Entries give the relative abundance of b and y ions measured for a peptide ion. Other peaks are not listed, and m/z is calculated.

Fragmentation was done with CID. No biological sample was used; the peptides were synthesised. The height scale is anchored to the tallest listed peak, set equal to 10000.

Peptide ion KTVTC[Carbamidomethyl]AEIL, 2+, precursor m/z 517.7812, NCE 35
230.150   53 "b2"
245.186   1814 "y2"
295.652   8 "b5(2+)"
329.218   671 "b3"
331.171   47 "b6(2+)"
374.229   261 "y3"
395.692   1066 "b7(2+)"
430.266   757 "b4"
445.266   369 "y4"
452.234   10000 "b8(2+)"
590.297   534 "b5"
605.296   421 "y5"
661.334   800 "b6"
706.344   797 "y6"
790.376   8301 "b7"
805.412   103 "y7"
903.460   9346 "b8"
906.460   54 "y8"

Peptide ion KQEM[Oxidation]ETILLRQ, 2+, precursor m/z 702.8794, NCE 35
257.161   480 "b2"
303.178   1602 "y2"
372.242   18 "y6(2+)"
382.168   65 "b6(2+)"
386.203   585 "b3"
416.262   2191 "y3"
495.252   122 "b8(2+)"
510.281   99 "y8(2+)"
529.346   4292 "y4"
533.239   96 "b4"
551.794   129 "b9(2+)"
629.845   10000 "b10(2+)"
638.832   2007 "y10(2+)"
642.430   1923 "y5"
662.281   5137 "b5"
743.477   2935 "y6"
763.329   279 "b6"
872.520   2058 "y7"
876.413   1012 "b7"
989.497   982 "b8"
1019.555   2367 "y8"
1102.581   1056 "b9"
1148.598   3752 "y9"
1258.682   442 "b10"
1276.657   1918 "y10"

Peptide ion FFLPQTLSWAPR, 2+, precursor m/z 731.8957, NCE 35
272.172   908 "y2"
295.144   2396 "b2"
343.209   891 "y3"
365.206   228 "y6(2+)"
408.228   1554 "b3"
479.759   450 "y8(2+)"
505.281   421 "b4"
528.285   10000 "y9(2+)"
529.288   1546 "y4"
584.827   5236 "y10(2+)"
616.320   2873 "y5"
633.340   952 "b5"
658.362   2357 "y11(2+)"
729.404   59 "y6"
830.452   1041 "y7"
847.471   1455 "b7"
934.503   622 "b8"
958.510   518 "y8"
1055.563   8225 "y9"
1120.583   1349 "b9"
1168.647   624 "y10"
1191.620   1122 "b10"
1288.672   626 "b11"
1315.716   1301 "y11"

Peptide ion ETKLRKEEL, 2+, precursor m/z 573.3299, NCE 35
231.098   86 "b2"
259.645   18 "y4(2+)"
261.145   237 "y2"
314.692   33 "b5(2+)"
337.695   21 "y5(2+)"
359.193   95 "b3"
390.187   117 "y3"
394.237   161 "y6(2+)"
443.261   1249 "b7(2+)"
458.285   3096 "y7(2+)"
472.277   311 "b4"
507.783   10000 "b8(2+)"
508.809   8716 "y8(2+)"
518.282   688 "y4"
628.378   512 "b5"
674.383   1327 "y5"
756.473   1074 "b6"
787.467   1730 "y6"
885.515   829 "b7"
915.562   468 "y7"
1014.558   83 "b8"
1016.610   5 "y8"

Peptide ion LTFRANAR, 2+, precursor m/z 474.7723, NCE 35
175.119   2844 "y1"
215.139   1445 "b2"
216.122   216 "y4(2+)"
246.156   790 "y2"
294.172   358 "y5(2+)"
295.176   119 "b5(2+)"
352.198   199 "b6(2+)"
360.199   1451 "y3"
362.207   178 "b3"
367.706   10000 "y6(2+)"
418.230   1273 "y7(2+)"
431.236   5820 "y4"
518.309   1423 "b4"
587.337   271 "y5"
589.346   636 "b5"
703.389   1421 "b6"
734.406   3967 "y6"
774.426   4617 "b7"
835.453   93 "y7"

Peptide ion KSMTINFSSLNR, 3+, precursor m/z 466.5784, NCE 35
145.085   2 "y2(2+)"
174.091   7 "b3(2+)"
175.119   254 "y1"
216.134   58 "b2"
245.143   255 "y4(2+)"
281.157   54 "b5(2+)"
288.659   446 "y5(2+)"
289.162   470 "y2"
338.178   360 "b6(2+)"
347.175   122 "b3"
362.193   431 "y6(2+)"
402.246   983 "y3"
411.713   807 "b7(2+)"
419.214   992 "y7(2+)"
448.222   581 "b4"
455.229   10000 "b8(2+)"
475.756   54 "y8(2+)"
489.278   2115 "y4"
498.745   314 "b9(2+)"
526.280   86 "y9(2+)"
555.287   239 "b10(2+)"
561.307   602 "b5"
576.310   1219 "y5"
612.308   113 "b11(2+)"
635.316   290 "y11(2+)"
675.349   724 "b6"
723.378   313 "y6"
822.418   277 "b7"
837.421   47 "y7"
909.450   86 "b8"
996.482   18 "b9"
1051.553   1 "y9"
1109.566   4 "b10"

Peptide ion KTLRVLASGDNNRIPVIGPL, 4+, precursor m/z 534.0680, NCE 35
167.117   7 "b4(3+)"
172.121   2 "b3(2+)"
200.139   14 "b5(3+)"
229.155   3379 "y2"
230.150   379 "b2"
237.834   2 "b6(3+)"
250.171   1 "b4(2+)"
286.176   4712 "y3"
343.234   47 "b3"
356.247   37 "b6(2+)"
385.888   48 "b11(3+)"
391.766   21 "b7(2+)"
399.260   3362 "y4"
423.902   17 "b12(3+)"
463.793   124 "b9(2+)"
475.936   1405 "b13(3+)"
489.808   199 "y9(2+)"
498.329   192 "y5"
499.335   118 "b4"
513.630   10000 "b14(3+)"
521.306   79 "b10(2+)"
545.981   798 "b15(3+)"
546.830   175 "y10(2+)"
578.328   71 "b11(2+)"
595.381   2096 "y6"
597.679   415 "y17(3+)"
598.404   167 "b5"
604.343   37 "y11(2+)"
632.854   22 "y12(2+)"
635.349   277 "b12(2+)"
635.374   277 "y18(3+)"
676.370   6 "y13(2+)"
708.465   2054 "y7"
711.488   56 "b6"
713.400   95 "b13(2+)"
768.431   23 "y15(2+)"
769.942   490 "b14(2+)"
782.525   27 "b7"
818.468   3 "b15(2+)"
864.567   22 "y8"
868.002   3916 "b16(2+)"
924.544   13 "b17(2+)"
926.578   6 "b9"
953.055   106 "b18(2+)"
978.609   7 "y9"
1264.701   3 "y12"
1269.691   2 "b12"

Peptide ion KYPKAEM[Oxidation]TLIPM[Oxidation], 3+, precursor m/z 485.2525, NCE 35
166.053   426 "y1"
195.113   10 "b3(2+)"
259.160   10 "b4(2+)"
263.106   5225 "y2"
292.166   215 "b2"
359.200   17 "b6(2+)"
376.190   56 "y3"
389.218   123 "b3"
483.242   2 "b8(2+)"
489.274   12 "y4"
517.313   33 "b4"
539.784   288 "b9(2+)"
581.796   24 "y10(2+)"
588.350   158 "b5"
590.322   41 "y5"
596.326   10000 "b10(2+)"
644.852   794 "b11(2+)"
663.328   122 "y11(2+)"
717.393   10 "b6"
737.357   15 "y6"
864.428   13 "b7"
866.400   3 "y7"
965.476   1 "b8"
1065.532   6 "y9"
1078.560   8 "b9"

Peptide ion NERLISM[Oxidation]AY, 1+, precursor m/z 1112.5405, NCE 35
400.154   404 "y3"
400.194   404 "b3"
487.186   121 "y4"
513.278   297 "b4"
600.270   255 "y5"
626.362   531 "b5"
713.354   643 "y6"
713.394   643 "b6"
860.429   326 "b7"
869.455   2081 "y7"
931.467   10000 "b8"
998.498   300 "y8"